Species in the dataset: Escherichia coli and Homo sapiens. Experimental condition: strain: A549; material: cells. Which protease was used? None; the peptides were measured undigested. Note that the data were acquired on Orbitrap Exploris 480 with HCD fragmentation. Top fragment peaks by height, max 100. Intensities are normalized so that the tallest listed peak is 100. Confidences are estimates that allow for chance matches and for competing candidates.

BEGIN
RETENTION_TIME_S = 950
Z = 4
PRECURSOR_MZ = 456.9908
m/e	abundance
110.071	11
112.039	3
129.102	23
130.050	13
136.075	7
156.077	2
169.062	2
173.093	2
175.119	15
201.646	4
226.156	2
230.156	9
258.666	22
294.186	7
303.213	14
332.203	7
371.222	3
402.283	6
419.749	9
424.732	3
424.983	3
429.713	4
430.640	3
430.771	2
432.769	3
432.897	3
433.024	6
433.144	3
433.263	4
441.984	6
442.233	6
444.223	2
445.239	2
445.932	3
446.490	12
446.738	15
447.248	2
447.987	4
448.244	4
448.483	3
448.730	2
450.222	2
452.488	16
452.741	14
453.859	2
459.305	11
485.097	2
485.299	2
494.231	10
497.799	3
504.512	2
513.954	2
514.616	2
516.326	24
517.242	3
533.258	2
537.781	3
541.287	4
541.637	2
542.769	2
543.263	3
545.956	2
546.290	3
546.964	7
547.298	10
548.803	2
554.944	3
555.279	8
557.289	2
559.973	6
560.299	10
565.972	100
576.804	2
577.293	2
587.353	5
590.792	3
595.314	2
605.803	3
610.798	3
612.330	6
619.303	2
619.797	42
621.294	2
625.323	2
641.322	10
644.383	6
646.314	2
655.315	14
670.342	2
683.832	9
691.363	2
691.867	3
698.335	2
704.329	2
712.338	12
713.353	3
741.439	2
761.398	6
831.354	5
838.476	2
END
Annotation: {"y17^3": 565.972, "b12^2": 619.797, "y5": 516.326, "y5^2": 258.666, "parent-H2O^4": 452.488, "y1": 175.119, "y2": 303.213, "b13^2": 655.315, "parent-H2O^4 M+1": 452.741, "b1": 130.050, "b15^2": 712.338, "y4": 459.305, "y16^3 M+1": 547.298, "b9^2": 494.231, "y9^2": 419.749, "y4^2": 230.156, "b14^2": 683.832, "y6^2": 294.186, "y10^3": 332.203, "y16^3": 546.964, "y7": 644.383, "y12^2": 612.330, "y3": 402.283, "b8": 831.354, "y3^2": 201.646, "y17^4": 424.732, "y17^4 M+1": 424.983, "y8^2": 371.222, "y14^2 M+1": 691.867, "y10^2": 497.799, "b12-H2O^2": 610.798, "y14^2": 691.363, "y8": 741.439, "b13-H2O^2": 646.314, "b4": 444.223, "b2-H2O": 169.062}
Likeliest peptide: [Acetyl]-SGTRASNDRPPGAGGVKR
Assignment confidence: 0.99
Other candidates: none found
Backbone bonds with an ion: 14 of 17 | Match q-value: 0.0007 | Source protein: Adenylosuccinate synthetase isozyme 1 (ADSS1, Q8N142) | Species: Homo sapiens | Measured neutral mass: 1823.934 Da | Order not fixed by the main ion series: T3-R4, A5-S6, N7-D8